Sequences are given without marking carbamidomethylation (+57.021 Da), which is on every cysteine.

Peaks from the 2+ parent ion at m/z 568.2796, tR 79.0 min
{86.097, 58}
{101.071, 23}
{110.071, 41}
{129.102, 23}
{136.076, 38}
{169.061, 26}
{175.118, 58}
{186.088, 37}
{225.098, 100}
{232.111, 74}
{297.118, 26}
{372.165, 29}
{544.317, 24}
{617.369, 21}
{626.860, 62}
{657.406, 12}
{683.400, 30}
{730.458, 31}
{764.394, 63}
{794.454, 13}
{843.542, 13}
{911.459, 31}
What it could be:
- SHFPTVYER (confidence 90%)
Modified residues: none
Formula: C52H74N14O15
Backbone bonds with an ion: 3 of 8
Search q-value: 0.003
Organism: Pseudomonas putida
Precursor neutral mass: 1134.545 Da
Stretches of unproven order: S1-H2, P4-E8
Interpreted peaks:
{86.097, 58} (n/a)
{101.071, 23} (n/a)
{110.071, 41} (immonium H)
{129.102, 23} (n/a)
{136.076, 38} (immonium Y)
{169.061, 26} (n/a)
{175.118, 58} (y1)
{186.088, 37} (n/a)
{225.098, 100} (b2)
{232.111, 74} (n/a)
{297.118, 26} (n/a)
{372.165, 29} (b3)
{544.317, 24} (n/a)
{617.369, 21} (n/a)
{626.860, 62} (n/a)
{657.406, 12} (n/a)
{683.400, 30} (n/a)
{730.458, 31} (n/a)
{764.394, 63} (y6)
{794.454, 13} (n/a)
{843.542, 13} (n/a)
{911.459, 31} (y7)

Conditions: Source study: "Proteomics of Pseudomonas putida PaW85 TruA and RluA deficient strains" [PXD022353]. The sample was obtained from Pseudomonas putida KT2440. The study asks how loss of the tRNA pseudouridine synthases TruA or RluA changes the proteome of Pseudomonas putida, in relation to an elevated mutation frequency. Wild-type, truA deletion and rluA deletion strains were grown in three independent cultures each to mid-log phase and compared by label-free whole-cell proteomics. Sample conditions: strain: PaW85 (KT2440 isogenic); material: whole cells; genotype: rluA deletion; medium: M9 glucose + casamino acids; time: mid-log phase. Digestion: trypsin. Tandem mass spectra were obtained on LTQ Orbitrap XL.